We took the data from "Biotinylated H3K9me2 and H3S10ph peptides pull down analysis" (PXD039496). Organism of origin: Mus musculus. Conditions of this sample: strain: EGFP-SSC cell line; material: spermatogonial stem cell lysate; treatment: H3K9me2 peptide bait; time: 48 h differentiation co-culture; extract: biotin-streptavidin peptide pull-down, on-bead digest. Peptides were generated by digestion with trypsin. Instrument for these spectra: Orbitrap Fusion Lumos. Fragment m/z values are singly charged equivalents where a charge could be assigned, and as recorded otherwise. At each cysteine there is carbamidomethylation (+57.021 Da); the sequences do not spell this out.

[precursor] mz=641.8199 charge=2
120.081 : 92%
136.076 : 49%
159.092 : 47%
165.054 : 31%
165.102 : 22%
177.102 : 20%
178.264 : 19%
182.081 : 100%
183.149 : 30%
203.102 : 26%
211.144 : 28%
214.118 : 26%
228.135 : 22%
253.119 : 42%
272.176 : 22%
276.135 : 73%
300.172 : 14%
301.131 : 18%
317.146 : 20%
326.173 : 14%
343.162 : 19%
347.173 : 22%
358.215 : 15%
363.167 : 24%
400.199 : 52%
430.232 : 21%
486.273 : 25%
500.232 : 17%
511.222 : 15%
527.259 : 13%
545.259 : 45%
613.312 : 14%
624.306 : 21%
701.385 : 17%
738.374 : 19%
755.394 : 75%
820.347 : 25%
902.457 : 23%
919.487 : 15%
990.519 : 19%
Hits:
1) TTNLDPIFQAY [99%]
Molecular formula: C59H87N13O19
Source protein: Keratin, type II cytoskeletal 2 epidermal (Krt2, Q3TTY5)
Location: 243-253
Stretches of unproven order: P6-I7
Ions assigned: F immonium at 120.081 | Y immonium at 136.076 | y1 at 182.081 | internal-PI-CO at 183.149 | b2 at 203.102 | internal-PI at 211.144 | internal-NL at 228.135 | y2 at 253.119 | internal-FQ at 276.135 | b3 at 317.146 | internal-LDP at 326.173 | internal-NLD at 343.162 | internal-FQA at 347.173 | internal-PIF at 358.215 | y3-H2O at 363.167 | b4 at 430.232 | internal-PIFQ at 486.273 | y4-NH3 at 511.222 | b5 at 545.259 | b6-H2O at 624.306 | y6 at 738.374 | b7 at 755.394 | b8 at 902.457